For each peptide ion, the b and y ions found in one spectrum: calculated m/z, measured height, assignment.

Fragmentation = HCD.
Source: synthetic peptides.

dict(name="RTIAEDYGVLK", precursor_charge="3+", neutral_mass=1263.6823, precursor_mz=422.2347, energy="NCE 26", peakList=[(147.1128, 200, "y1"), (221.6423, 50, "b4++"), (258.1561, 140, "b2"), (260.1969, 370, "y2"), (290.1787, 110, "y5++"), (347.6921, 10, "y6++"), (359.2653, 70, "y3"), (371.2401, 959, "b3"), (416.2867, 769, "y4"), (442.2773, 999, "b4"), (571.3198, 320, "b5"), (579.3501, 430, "y5"), (686.3468, 699, "b6"), (694.3770, 649, "y6"), (823.4196, 230, "y7"), (894.4567, 40, "y8"), (906.4316, 80, "b8"), (1005.5000, 20, "b9")])

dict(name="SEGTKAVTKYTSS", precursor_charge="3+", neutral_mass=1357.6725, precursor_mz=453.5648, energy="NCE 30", peakList=[(106.0499, 569, "y1"), (193.0819, 330, "y2"), (217.0819, 829, "b2"), (274.1034, 70, "b3"), (294.1296, 90, "y3"), (375.1510, 40, "b4"), (393.2056, 120, "y7++"), (457.1929, 110, "y4"), (492.7717, 270, "y9++"), (503.2460, 70, "b5"), (533.2824, 80, "b10++"), (543.2955, 50, "y10++"), (571.8062, 999, "y11++"), (574.2831, 200, "b6"), (583.8062, 90, "b11++"), (585.2878, 220, "y5"), (627.3223, 250, "b12++"), (636.3275, 240, "y12++"), (673.3515, 90, "b7"), (686.3356, 500, "y6"), (774.3992, 60, "b8"), (785.4039, 260, "y7"), (856.4411, 330, "y8"), (984.5360, 50, "y9")])

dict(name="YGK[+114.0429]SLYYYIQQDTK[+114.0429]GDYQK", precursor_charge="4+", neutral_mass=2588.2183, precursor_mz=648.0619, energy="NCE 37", peakList=[(147.1128, 400, "y1"), (221.0921, 80, "b2"), (275.1714, 110, "y2"), (438.2347, 420, "y3"), (463.2299, 270, "b3"), (477.2380, 80, "y7++"), (550.2620, 170, "b4"), (553.2617, 120, "y4"), (610.2831, 999, "y5"), (663.3461, 460, "b5"), (719.3521, 80, "y11++"), (809.3923, 120, "y18+++"), (826.4094, 470, "b6"), (852.4210, 350, "y6"), (953.4687, 350, "y7"), (989.4727, 180, "b7"), (1068.4956, 320, "y8"), (1196.5542, 310, "y9"), (1324.6128, 130, "y10"), (1437.6969, 80, "y11")])

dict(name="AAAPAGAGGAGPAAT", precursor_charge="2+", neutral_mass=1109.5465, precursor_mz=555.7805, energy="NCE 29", peakList=[(120.0655, 701, "y1"), (143.0815, 850, "b2"), (191.1026, 531, "y2"), (214.1186, 701, "b3"), (311.1714, 170, "b4"), (359.1925, 340, "y4"), (382.2085, 191, "b5"), (416.2140, 319, "y5"), (439.2299, 468, "b6"), (487.2511, 64, "y6"), (510.2671, 574, "b7"), (544.2725, 64, "y7"), (567.2885, 85, "b8"), (601.2940, 383, "y8"), (624.3100, 170, "b9"), (672.3311, 42, "y9"), (695.3471, 276, "b10"), (729.3526, 106, "y10"), (752.3686, 999, "b11"), (849.4213, 128, "b12"), (897.4424, 425, "y12"), (920.4584, 510, "b13"), (991.4955, 128, "b14")])

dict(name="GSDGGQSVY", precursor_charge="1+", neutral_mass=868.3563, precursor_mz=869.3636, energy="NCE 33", peakList=[(145.0608, 666, "b2"), (182.0812, 724, "y1"), (260.0877, 695, "b3"), (317.1092, 999, "b4"), (374.1306, 811, "b5"), (502.1892, 680, "b6"), (589.2213, 695, "b7"), (688.2897, 507, "b8")])

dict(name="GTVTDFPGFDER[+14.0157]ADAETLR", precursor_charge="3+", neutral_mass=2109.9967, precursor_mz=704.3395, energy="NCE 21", peakList=[(159.0764, 40, "b2"), (258.1448, 40, "b3"), (359.1925, 110, "b4"), (474.2195, 60, "b5"), (537.7805, 40, "y9++"), (595.2940, 20, "y10++"), (621.2878, 130, "b6"), (668.8282, 10, "y11++"), (697.3389, 60, "y12++"), (704.3574, 879, "y6"), (745.8654, 979, "y13++"), (819.3995, 470, "y14++"), (876.9130, 549, "y15++"), (927.4368, 999, "y16++"), (976.9711, 140, "y17++")])

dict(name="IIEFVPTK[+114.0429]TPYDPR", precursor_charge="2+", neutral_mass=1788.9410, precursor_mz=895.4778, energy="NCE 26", peakList=[(175.1190, 30, "y1"), (227.1754, 110, "b2"), (272.1717, 829, "y2"), (356.2180, 200, "b3"), (503.2864, 300, "b4"), (594.8040, 160, "y9++"), (602.3548, 130, "b5"), (644.3382, 60, "y10++"), (647.3148, 100, "y5"), (748.3624, 70, "y6"), (782.3937, 50, "y12++"), (838.9358, 20, "y13++"), (1091.5480, 20, "y8"), (1143.6409, 50, "b9"), (1188.6007, 999, "y9"), (1287.6692, 100, "y10"), (1434.7375, 40, "y11"), (1518.7838, 50, "b12"), (1563.7802, 30, "y12")])

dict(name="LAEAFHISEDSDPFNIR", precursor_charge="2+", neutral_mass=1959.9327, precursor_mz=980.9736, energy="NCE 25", peakList=[(175.1190, 70, "y1"), (185.1284, 30, "b2"), (288.2030, 30, "y2"), (314.1711, 30, "b3"), (385.2082, 60, "b4"), (402.2459, 20, "y3"), (532.2766, 60, "b5"), (646.3671, 999, "y5"), (669.3355, 290, "b6"), (715.3389, 220, "y12++"), (761.3940, 30, "y6"), (782.4196, 350, "b7"), (788.8732, 100, "y13++"), (824.3917, 90, "y14++"), (848.4261, 130, "y7"), (869.4516, 50, "b8"), (888.9130, 70, "y15++"), (924.4316, 30, "y16++"), (963.4531, 90, "y8"), (998.4942, 40, "b9"), (1092.4956, 60, "y9"), (1113.5211, 90, "b10"), (1179.5277, 400, "y10"), (1200.5531, 20, "b11"), (1292.6117, 180, "y11"), (1315.5801, 400, "b12"), (1429.6707, 120, "y12"), (1576.7390, 30, "y13"), (1786.8282, 20, "b16")])

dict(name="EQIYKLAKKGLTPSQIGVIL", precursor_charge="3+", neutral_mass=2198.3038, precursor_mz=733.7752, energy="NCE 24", peakList=[(132.1019, 90, "y1"), (245.1860, 360, "y2"), (258.1085, 50, "b2"), (371.1925, 30, "b3"), (534.2559, 10, "b4"), (687.4112, 20, "b12++"), (775.4349, 20, "b6"), (779.4536, 20, "b14++"), (843.4828, 100, "b15++"), (846.4720, 30, "b7"), (900.0249, 90, "b16++"), (928.5356, 410, "b17++"), (971.6086, 10, "y18++"), (978.0698, 999, "b18++"), (1034.6119, 140, "b19++")])

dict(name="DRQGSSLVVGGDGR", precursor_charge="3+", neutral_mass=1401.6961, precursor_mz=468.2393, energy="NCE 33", peakList=[(175.1190, 40, "y1"), (232.1404, 440, "y2"), (272.1353, 20, "b2"), (280.6430, 40, "y6++"), (347.1674, 20, "y3"), (372.6854, 20, "b7++"), (404.1888, 140, "y4"), (457.2154, 20, "b4"), (461.2103, 999, "y5"), (544.2474, 20, "b5"), (560.2787, 699, "y6"), (631.2794, 300, "b6"), (659.3471, 140, "y7"), (744.3635, 649, "b7"), (843.4319, 370, "b8")])

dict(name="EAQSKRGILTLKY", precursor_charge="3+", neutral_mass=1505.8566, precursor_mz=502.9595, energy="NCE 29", peakList=[(182.0812, 999, "y1"), (201.0870, 73, "b2"), (310.1761, 244, "y2"), (329.1456, 49, "b3"), (423.2602, 49, "y3"), (482.3029, 49, "y8++"), (492.2853, 49, "b9++"), (524.3079, 73, "y4"), (542.8091, 97, "b10++"), (546.3504, 49, "y9++"), (589.8664, 268, "y10++"), (599.3511, 244, "b11++"), (637.3920, 73, "y5"), (653.8957, 268, "y11++"), (663.3986, 536, "b12++"), (689.4142, 73, "y12++"), (1197.6949, 24, "b11")])

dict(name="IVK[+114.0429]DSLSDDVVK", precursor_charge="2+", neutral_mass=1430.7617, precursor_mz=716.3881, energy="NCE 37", peakList=[(147.1128, 470, "y1"), (213.1598, 190, "b2"), (246.1812, 400, "y2"), (345.2496, 190, "y3"), (455.2976, 240, "b3"), (460.2766, 270, "y4"), (575.3035, 160, "y5"), (610.3119, 170, "y10++"), (657.3566, 70, "b5"), (659.8461, 80, "y11++"), (662.3356, 490, "y6"), (770.4407, 40, "b6"), (775.4196, 210, "y7"), (862.4517, 719, "y8"), (977.4786, 999, "y9"), (1087.5266, 60, "b9"), (1219.6165, 400, "y10"), (1318.6849, 60, "y11")])

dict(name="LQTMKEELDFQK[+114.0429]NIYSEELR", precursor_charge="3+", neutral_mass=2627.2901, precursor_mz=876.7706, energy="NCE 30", peakList=[(175.1190, 110, "y1"), (242.1499, 320, "b2"), (288.2030, 180, "y2"), (343.1976, 140, "b3"), (417.2456, 80, "y3"), (474.2381, 20, "b4"), (544.7682, 30, "b9++"), (546.2882, 80, "y4"), (602.3331, 10, "b5"), (618.3025, 20, "b10++"), (633.3203, 500, "y5"), (682.3317, 10, "b11++"), (697.3572, 40, "y10++"), (731.3756, 60, "b6"), (770.8914, 60, "y11++"), (796.3835, 999, "y6"), (803.4007, 90, "b12++"), (828.4048, 20, "y12++"), (860.4182, 170, "b7"), (909.4677, 370, "y7"), (916.9642, 50, "b14++"), (949.4681, 20, "y14++"), (973.5023, 80, "b8"), (1013.9894, 20, "y15++"), (1023.5106, 629, "y8"), (1078.0370, 60, "y16++"), (1088.5293, 170, "b9"), (1106.5332, 10, "b17++"), (1143.5571, 30, "y17++"), (1194.0811, 110, "y18++"), (1235.5977, 70, "b10"), (1265.6484, 190, "y9"), (1363.6562, 70, "b11"), (1393.7070, 40, "y10"), (1540.7754, 20, "y11"), (1655.8024, 20, "y12")])

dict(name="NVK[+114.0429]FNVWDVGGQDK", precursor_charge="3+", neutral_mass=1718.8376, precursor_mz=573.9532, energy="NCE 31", peakList=[(147.1128, 120, "y1"), (214.1186, 150, "b2"), (262.1397, 80, "y2"), (302.1585, 60, "y6++"), (408.7218, 30, "b6++"), (447.2198, 140, "y4"), (452.7116, 30, "y8++"), (456.2565, 160, "b3"), (504.2412, 909, "y5"), (559.2749, 60, "b8++"), (603.3250, 709, "b4"), (717.3679, 120, "b5"), (718.3366, 999, "y7"), (753.8704, 120, "y12++"), (816.4363, 320, "b6"), (904.4159, 619, "y8"), (1003.4843, 80, "y9"), (1117.5425, 90, "b8"), (1264.5957, 30, "y11")])